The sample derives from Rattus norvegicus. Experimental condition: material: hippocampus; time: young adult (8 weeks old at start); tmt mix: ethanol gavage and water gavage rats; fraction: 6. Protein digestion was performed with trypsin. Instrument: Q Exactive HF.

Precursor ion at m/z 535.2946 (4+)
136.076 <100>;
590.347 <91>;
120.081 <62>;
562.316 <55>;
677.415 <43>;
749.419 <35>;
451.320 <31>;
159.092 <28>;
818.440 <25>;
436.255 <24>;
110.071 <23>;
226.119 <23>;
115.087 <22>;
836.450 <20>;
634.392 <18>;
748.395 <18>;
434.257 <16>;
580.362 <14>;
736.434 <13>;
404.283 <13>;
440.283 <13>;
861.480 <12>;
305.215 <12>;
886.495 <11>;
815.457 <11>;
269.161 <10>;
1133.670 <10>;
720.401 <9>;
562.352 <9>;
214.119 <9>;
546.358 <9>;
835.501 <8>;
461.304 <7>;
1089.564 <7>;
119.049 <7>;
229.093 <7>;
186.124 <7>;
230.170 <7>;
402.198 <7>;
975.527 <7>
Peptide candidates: {"[TMTpro]-EQWLNNMQIPEK[TMTpro]": "99%"}
Error: +0.3 ppm; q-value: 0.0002; Protein match: Spectrin beta chain (Sptbn1, A6JQC5); Protein positions: 869-880; Neutral mass: 2137.149 Da
Labelled peaks:
136.076 <100> "unassigned";
590.347 <91> "unassigned";
120.081 <62> "unassigned";
562.316 <55> "b2";
677.415 <43> "y3";
749.419 <35> "unassigned";
451.320 <31> "y1";
159.092 <28> "W immonium";
818.440 <25> "unassigned";
436.255 <24> "unassigned";
110.071 <23> "unassigned";
226.119 <23> "unassigned";
115.087 <22> "unassigned";
836.450 <20> "unassigned";
634.392 <18> "unassigned";
748.395 <18> "b3";
434.257 <16> "b1";
580.362 <14> "y2";
736.434 <13> "unassigned";
404.283 <13> "unassigned";
440.283 <13> "unassigned";
861.480 <12> "b4";
305.215 <12> "tag ion";
886.495 <11> "unassigned";
815.457 <11> "unassigned";
269.161 <10> "unassigned";
1133.670 <10> "unassigned";
720.401 <9> "a3";
562.352 <9> "y2-H2O";
214.119 <9> "unassigned";
546.358 <9> "unassigned";
835.501 <8> "unassigned";
461.304 <7> "unassigned";
1089.564 <7> "b6";
119.049 <7> "unassigned";
229.093 <7> "unassigned";
186.124 <7> "unassigned";
230.170 <7> "unassigned";
402.198 <7> "unassigned";
975.527 <7> "b5"